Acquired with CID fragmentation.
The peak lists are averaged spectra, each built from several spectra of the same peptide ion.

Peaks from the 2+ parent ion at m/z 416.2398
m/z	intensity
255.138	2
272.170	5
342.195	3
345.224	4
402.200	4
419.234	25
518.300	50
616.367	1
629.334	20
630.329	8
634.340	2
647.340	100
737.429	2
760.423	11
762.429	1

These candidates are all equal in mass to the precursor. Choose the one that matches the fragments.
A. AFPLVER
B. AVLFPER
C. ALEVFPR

Select C (ALEVFPR). Looking at matched b and y ions, we get 1 for A, 1 for B and 5 for C.

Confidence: confident, 99%
Peak identities:
y2 +PR 272.170
y3 +F 419.234
y4 +V 518.300
y5 +E 647.340
y6 +L 760.423
y2-NH3 255.138
y5-H2O 629.334
int LEV 342.195
y5-H2O iso1 630.329